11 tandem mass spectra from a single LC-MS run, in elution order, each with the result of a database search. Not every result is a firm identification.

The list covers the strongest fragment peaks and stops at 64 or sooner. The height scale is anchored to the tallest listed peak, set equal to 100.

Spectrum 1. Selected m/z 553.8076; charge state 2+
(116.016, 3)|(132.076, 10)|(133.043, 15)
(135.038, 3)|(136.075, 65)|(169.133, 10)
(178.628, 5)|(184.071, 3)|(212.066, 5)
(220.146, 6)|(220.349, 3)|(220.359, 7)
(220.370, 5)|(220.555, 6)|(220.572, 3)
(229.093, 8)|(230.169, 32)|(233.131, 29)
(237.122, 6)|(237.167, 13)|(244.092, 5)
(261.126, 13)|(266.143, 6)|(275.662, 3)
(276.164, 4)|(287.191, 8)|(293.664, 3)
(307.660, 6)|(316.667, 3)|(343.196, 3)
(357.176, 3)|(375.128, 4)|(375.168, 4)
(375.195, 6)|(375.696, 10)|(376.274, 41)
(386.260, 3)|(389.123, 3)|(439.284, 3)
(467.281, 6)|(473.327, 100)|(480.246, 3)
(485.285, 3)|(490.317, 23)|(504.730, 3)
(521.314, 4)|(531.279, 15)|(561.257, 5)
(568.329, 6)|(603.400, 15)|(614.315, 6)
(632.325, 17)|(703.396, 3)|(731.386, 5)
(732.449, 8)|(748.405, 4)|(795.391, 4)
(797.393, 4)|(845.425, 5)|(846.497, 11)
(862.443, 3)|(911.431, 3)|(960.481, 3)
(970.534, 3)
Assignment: M[+15.9949]LNELNK[+229.1629]
Estimated confidence: 0.99
Other possibilities: none found
Calculated mass: 1105.6004 Da
Share of listed intensity explained: 27%
Order not shown by the fragments: M1-L2
Peak identities: 376.27: y1, 230.17: whole tag, 233.13: a2, 490.32: y2, 603.40: y3, 261.13: b2, 732.45: y4, 375.17: b3, 357.18: int LNE

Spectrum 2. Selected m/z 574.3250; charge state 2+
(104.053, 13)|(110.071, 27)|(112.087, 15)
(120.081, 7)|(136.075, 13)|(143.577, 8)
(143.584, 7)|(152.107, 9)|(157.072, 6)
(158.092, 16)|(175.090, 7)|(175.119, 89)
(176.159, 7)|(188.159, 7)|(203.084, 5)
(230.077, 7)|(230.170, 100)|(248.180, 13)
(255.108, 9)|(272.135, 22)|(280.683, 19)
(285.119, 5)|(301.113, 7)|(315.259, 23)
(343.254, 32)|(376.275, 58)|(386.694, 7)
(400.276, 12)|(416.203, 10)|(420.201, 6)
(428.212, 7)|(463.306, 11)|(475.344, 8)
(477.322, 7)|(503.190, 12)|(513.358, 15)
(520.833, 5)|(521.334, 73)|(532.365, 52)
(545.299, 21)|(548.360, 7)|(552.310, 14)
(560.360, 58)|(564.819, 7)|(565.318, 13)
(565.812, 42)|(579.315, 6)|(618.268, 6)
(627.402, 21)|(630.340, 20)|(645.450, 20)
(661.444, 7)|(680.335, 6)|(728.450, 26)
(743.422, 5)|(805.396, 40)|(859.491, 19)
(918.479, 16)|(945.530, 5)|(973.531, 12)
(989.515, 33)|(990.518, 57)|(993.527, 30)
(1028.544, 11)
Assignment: [+229.1629]-LGLNTMNR
Estimated confidence: 0.99
Other possibilities: none found
Calculated mass: 1146.6382 Da
Share of listed intensity explained: 41%
Cleavage: one end was not made by the enzyme
Order not shown by the fragments: none
Peak identities: 230.17: whole tag, 175.12: y1, 565.81: parent-NH3^2, 805.40: y7, 343.25: b1, 728.45: b5, 315.26: a1, 272.14: y2-NH3, 627.40: b4, 859.49: b6, 158.09: y1-NH3, 513.36: b3, 112.09: imm R-NH3, 104.05: imm M, 565.32: parent-H2O^2, 973.53: b7, 400.28: b2, 420.20: y3, 618.27: y5-NH3

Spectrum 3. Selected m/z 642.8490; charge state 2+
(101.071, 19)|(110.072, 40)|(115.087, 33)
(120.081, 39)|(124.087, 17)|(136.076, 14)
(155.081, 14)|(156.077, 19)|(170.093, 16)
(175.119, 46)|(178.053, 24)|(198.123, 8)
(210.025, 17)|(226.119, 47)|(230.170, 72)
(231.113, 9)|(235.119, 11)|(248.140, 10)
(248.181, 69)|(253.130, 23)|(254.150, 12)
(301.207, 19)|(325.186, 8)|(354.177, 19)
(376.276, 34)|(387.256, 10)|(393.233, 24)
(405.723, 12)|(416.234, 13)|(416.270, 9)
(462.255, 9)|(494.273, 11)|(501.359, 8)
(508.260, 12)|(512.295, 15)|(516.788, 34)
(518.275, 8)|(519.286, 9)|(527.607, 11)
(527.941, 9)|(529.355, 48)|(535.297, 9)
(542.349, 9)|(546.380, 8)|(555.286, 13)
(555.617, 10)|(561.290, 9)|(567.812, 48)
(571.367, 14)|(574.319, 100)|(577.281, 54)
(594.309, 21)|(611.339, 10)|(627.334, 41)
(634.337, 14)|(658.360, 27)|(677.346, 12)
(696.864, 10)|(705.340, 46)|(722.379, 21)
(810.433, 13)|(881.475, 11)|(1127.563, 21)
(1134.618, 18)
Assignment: [+229.1629]-ALEDAFRPH
Estimated confidence: 0.40
Other possibilities: none found
Peak identities: 230.17: whole tag, 627.33: y5, 110.07: imm H, 120.08: imm F, 516.79: b7^2, 658.36: b4, 253.13: y2, 156.08: y1, 301.21: b1, 634.34: parent-NH3^2, 235.12: y2-H2O

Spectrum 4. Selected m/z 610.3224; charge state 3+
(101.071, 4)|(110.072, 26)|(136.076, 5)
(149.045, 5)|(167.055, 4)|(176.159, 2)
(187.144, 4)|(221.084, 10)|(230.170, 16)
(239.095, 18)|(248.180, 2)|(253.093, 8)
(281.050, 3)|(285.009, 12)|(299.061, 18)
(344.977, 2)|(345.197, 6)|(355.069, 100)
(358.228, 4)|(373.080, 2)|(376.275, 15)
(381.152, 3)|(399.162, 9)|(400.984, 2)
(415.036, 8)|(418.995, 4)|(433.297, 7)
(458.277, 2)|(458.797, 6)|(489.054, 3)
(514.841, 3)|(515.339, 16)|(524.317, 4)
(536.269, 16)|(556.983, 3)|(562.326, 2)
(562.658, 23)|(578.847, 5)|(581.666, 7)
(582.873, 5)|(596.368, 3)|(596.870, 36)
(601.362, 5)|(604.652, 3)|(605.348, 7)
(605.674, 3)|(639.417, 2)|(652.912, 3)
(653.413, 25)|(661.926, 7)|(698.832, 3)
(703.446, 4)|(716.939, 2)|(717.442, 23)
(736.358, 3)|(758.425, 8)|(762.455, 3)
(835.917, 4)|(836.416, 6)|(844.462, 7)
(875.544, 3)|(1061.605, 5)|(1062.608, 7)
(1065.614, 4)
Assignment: no reliable match

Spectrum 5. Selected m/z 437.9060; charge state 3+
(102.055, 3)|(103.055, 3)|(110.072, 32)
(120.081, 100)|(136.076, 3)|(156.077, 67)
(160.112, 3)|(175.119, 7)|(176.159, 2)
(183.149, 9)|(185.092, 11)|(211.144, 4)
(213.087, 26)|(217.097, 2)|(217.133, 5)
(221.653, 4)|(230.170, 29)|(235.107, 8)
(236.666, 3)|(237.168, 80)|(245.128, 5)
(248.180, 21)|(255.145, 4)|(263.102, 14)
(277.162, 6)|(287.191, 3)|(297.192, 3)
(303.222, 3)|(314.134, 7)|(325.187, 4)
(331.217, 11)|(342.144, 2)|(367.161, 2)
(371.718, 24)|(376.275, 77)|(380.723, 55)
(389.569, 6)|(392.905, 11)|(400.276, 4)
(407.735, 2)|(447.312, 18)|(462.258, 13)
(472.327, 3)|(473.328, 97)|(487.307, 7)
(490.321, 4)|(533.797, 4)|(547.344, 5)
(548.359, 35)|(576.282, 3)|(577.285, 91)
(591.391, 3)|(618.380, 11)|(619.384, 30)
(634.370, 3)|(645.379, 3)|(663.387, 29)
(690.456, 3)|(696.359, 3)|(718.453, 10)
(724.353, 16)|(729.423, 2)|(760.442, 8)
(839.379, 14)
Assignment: [+229.1629]-TMDFDPK[+229.1629]
Estimated confidence: 0.98
Other possibilities: none found
Calculated mass: 1310.6946 Da
Share of listed intensity explained: 55%
Cleavage: one end was not made by the enzyme
Order not shown by the fragments: none
Peak identities: 120.08: imm F, 473.33: y2, 577.29: b3, 237.17: y2^2, 376.28: y1, 230.17: whole tag, 213.09: int DP, 724.35: b4, 839.38: b5, 263.10: int DF, 462.26: b2, 185.09: int DP-CO, 331.22: b1, 235.11: int DF-CO, 696.36: a4, 303.22: a1

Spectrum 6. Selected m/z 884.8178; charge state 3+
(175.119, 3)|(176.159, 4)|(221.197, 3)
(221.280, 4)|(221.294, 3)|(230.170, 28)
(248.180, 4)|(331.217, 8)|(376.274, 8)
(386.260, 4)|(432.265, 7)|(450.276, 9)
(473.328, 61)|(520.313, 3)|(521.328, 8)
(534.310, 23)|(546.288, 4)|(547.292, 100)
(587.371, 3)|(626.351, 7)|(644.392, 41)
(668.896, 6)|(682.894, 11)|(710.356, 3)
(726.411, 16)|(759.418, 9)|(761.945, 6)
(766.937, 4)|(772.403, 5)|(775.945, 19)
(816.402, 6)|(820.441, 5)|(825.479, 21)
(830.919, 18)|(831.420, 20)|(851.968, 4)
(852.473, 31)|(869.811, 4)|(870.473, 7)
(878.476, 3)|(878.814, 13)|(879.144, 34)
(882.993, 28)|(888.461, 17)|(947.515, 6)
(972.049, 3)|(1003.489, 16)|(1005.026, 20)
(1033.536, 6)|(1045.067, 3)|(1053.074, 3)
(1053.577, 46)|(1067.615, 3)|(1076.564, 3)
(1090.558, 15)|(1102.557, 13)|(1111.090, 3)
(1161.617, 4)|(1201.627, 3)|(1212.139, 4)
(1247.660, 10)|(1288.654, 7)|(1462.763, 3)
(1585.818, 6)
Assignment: [+229.1629]-TTN[+0.9840]YK[+229.1629]PSISVVDEDGNPK[+229.1629]
Estimated confidence: 0.99
Other possibilities: none found
Calculated mass: 2651.4263 Da
Share of listed intensity explained: 78%
Order not shown by the fragments: P6-S7
Peak identities: 547.29: b3, 473.33: y2, 1053.58: y15^2, 644.39: y4, 879.14: parent-NH3^3, 882.99: b12^2, 230.17: whole tag, 534.31: b5^2, 825.48: b11^2, 1005.03: b14^2, 775.95: b10^2, 888.46: y6, 726.41: b9^2, 1003.49: y7, 1090.56: b16^2, 1102.56: y8, 878.81: parent-H2O^3, 682.89: b8^2, 759.42: y5, 331.22: b1, 521.33: int YK[+229.1629], 376.27: y1, 1288.65: y10, 432.27: b2, 626.35: b7^2, 1585.82: y13, 947.52: b13^2, 1033.54: b15^2, 1161.62: y17^2, 766.94: b10-H2O^2, 972.05: y14^2, 1067.62: b5, 1201.63: y9, 587.37: y3, 710.36: b4, 1111.09: y16^2, 1045.07: y15-NH3^2

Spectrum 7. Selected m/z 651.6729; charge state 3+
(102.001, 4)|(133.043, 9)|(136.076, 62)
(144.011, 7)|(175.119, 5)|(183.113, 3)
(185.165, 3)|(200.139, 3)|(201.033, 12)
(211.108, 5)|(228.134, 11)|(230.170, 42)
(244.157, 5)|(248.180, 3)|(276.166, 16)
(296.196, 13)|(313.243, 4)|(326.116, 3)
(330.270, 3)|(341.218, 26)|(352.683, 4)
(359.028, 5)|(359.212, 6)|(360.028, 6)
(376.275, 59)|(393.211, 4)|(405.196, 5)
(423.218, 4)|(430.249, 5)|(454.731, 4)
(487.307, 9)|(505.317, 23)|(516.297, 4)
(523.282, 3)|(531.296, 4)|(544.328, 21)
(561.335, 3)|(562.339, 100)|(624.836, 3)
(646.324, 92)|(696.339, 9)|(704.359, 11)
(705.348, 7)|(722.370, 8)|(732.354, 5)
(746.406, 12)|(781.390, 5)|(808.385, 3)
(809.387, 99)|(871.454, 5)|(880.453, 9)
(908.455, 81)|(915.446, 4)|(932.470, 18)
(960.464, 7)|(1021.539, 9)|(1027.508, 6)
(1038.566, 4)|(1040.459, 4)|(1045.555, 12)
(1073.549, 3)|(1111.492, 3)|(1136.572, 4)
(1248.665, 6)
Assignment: [+229.1629]-EATDYVIN[-17.0265]LC[+57.0215]GEK[+229.1629]
Estimated confidence: 0.75
Other possibilities: none found
Peak identities: 562.34: y3, 809.39: b5, 646.32: b4, 908.46: b6, 136.08: imm Y, 376.28: y1, 230.17: whole tag, 505.32: y2, 544.33: y3-H2O, 932.47: y6, 1045.56: y7, 704.36: y4-H2O, 487.31: y2-H2O, 133.04: imm C(cam), 1021.54: b7, 722.37: y4, 705.35: y4-NH3, 359.21: b1, 211.11: int IN[-17.0265], 781.39: a5, 430.25: b2, 244.16: y2-H2O^2, 531.30: b3, 915.45: y6-NH3, 352.68: y4-H2O^2, 183.11: int IN[-17.0265]-CO, 523.28: y7^2

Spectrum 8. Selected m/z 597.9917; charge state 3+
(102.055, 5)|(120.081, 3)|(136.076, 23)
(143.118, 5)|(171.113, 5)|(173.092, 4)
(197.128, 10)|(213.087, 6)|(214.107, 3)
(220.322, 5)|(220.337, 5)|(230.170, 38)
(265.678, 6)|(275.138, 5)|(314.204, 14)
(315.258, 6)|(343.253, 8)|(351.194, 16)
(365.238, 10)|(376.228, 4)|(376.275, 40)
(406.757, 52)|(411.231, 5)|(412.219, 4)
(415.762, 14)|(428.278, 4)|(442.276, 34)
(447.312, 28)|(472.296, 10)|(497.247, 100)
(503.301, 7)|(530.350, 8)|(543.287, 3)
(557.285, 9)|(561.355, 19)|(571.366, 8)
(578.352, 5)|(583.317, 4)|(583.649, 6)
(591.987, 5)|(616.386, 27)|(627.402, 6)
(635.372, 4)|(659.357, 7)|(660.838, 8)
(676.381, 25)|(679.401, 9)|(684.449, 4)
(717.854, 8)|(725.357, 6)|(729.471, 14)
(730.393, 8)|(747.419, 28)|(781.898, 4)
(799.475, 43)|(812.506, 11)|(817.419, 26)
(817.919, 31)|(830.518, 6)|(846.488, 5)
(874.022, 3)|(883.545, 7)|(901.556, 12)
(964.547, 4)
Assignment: [+229.1629]-IEVIDYETMAK[+229.1629], carrying a sodium ion in place of a proton (+21.982 Da) at an undetermined site
Estimated confidence: 0.90
Other possibilities: none found
Peak identities: 497.25: y6^2, 799.48: b5, 376.28: y1, 230.17: whole tag, 447.31: y2, 136.08: imm Y, 472.30: b2, 679.40: y4, 343.25: b1, 571.37: b3, 660.84: y9^2, 725.36: y10^2, 315.26: a1, 591.99: parent-H2O^3, 102.06: imm E, 578.35: y3, 684.45: b4

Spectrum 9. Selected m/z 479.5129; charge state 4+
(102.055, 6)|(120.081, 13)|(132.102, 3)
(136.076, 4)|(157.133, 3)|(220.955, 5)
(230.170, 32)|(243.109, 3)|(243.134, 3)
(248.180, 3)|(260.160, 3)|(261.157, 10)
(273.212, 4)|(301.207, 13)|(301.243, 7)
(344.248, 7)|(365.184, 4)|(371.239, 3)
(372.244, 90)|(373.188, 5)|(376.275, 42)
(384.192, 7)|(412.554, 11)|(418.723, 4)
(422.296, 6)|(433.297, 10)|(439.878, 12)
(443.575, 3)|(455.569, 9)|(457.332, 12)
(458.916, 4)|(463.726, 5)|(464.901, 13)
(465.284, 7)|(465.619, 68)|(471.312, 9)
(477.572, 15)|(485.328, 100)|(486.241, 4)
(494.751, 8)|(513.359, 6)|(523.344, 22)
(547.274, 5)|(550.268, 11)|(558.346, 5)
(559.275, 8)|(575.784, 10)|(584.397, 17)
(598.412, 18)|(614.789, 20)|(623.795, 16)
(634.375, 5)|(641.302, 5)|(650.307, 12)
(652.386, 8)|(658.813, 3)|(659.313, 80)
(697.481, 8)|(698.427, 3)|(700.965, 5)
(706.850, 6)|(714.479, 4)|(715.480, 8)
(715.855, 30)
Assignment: no peptide assigned

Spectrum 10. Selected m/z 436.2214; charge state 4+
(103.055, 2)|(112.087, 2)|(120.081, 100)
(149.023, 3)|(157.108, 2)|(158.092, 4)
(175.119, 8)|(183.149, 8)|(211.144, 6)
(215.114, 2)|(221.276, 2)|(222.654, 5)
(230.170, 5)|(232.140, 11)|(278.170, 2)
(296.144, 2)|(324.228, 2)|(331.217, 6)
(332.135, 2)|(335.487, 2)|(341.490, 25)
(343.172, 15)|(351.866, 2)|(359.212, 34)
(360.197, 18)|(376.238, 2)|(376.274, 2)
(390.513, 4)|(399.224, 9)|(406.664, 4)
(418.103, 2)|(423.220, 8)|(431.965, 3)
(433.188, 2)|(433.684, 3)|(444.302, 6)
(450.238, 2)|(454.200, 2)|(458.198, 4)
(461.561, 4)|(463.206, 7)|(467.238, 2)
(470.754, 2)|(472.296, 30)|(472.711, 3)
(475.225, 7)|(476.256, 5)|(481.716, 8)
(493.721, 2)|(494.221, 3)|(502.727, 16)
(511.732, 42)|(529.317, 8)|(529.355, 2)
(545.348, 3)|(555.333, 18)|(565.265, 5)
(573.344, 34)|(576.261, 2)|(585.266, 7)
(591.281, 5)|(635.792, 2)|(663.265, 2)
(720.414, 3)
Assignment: [+229.1629]-EITFPIIADDQGR with a calcium ion in place of two protons (+37.947 Da); the site is not settled
Estimated confidence: 0.80
Other possibilities: [+229.1629]-EITFPIIADDQGR with a calcium ion in place of two protons (+37.947 Da) (unlocalised), 0.10
Two adjacent residues could be the other way round.
Peak identities (first sequence): 120.08: imm F, 511.73: y9^2, 573.34: b3, 359.21: b1, 472.30: b2, 555.33: b3-H2O, 360.20: y3, 502.73: y9-H2O^2, 343.17: y3-NH3, 232.14: y2, 175.12: y1, 183.15: int PI-CO, 585.27: y10^2, 463.21: y8^2, 211.14: int PI, 331.22: a1, 444.30: a2, 230.17: whole tag, 406.66: y7^2, 158.09: y1-NH3, 545.35: a3, 431.97: parent-NH3^4, 720.41: b4, 112.09: imm R-NH3, 454.20: y8-H2O^2, 576.26: y10-H2O^2, 324.23: int PII, 635.79: y11^2, 157.11: y1-H2O, 663.27: int PIIADD[+37.9469], 215.11: y2-NH3

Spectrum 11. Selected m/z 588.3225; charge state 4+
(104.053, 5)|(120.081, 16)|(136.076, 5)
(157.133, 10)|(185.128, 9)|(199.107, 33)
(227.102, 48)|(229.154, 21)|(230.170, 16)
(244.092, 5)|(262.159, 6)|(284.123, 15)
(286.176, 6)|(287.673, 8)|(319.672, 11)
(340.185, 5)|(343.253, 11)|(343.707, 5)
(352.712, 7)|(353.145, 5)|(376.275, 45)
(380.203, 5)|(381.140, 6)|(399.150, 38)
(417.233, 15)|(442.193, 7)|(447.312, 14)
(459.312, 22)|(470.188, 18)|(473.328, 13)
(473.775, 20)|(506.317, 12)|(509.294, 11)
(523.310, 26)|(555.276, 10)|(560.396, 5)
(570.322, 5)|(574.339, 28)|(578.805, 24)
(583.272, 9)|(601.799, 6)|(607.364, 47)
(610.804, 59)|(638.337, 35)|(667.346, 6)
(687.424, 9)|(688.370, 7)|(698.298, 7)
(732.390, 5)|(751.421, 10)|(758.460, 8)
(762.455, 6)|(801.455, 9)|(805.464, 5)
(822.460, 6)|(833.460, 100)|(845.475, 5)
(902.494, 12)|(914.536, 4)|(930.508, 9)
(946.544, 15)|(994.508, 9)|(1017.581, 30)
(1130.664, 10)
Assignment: [+229.1629]-IYTPEIALPEGDALDM[+15.9949]K[+229.1629]
Estimated confidence: 0.99
Other possibilities: none found
Calculated mass: 2349.2543 Da
Share of listed intensity explained: 77%
Cleavage: one end was not made by the enzyme
Order not shown by the fragments: P4-E5, P9-E10, G11-D12
Peak identities: 833.46: b5, 610.80: y9^2, 227.10: int PE, 607.36: b3, 376.28: y1, 399.15: int PEGD, 638.34: y3, 199.11: int TP, 1017.58: b7, 574.34: y3-CH4SO, 523.31: y2, 578.81: y9-CH4SO^2, 459.31: y2-CH4SO, 470.19: int PEGDA, 230.17: whole tag, 946.54: b6, 284.12: int PEG, 506.32: b2, 343.25: b1, 319.67: y3^2, 1130.66: b8, 751.42: y4, 157.13: int IA-CO, 583.27: int PEGDAL, 994.51: y7, 930.51: y7-CH4SO, 185.13: int IA, 687.42: y4-CH4SO, 287.67: y3-CH4SO^2, 758.46: y5-CH4SO, 822.46: y5, 667.35: y10^2, 601.80: y9-H2O^2, 262.16: y2^2, 244.09: int GDA, 340.19: int PEI, 104.05: imm M, 136.08: imm Y, 805.46: a5

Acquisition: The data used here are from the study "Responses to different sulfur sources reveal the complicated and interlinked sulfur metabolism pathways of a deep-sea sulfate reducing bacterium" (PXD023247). Material from Oceanidesulfovibrio marinus was analysed. A sulfate-reducing bacterium isolated from deep-sea cold seep sediment was grown in sulfate-reducing medium with different added sulfur sources (sulfate, thiosulfate, sulfite, sulfide) or incubated in situ at a cold seep versus the laboratory, and its proteome was compared by TMT-labelled quantitative proteomics. The runs are high-pH reverse-phase fractions of a pooled TMT-labelled peptide mixture. The sample: run type: fraction series; strain: CS1; material: cells. Digested with trypsin. The instrument was Q Exactive Plus, and the fragmentation method was HCD.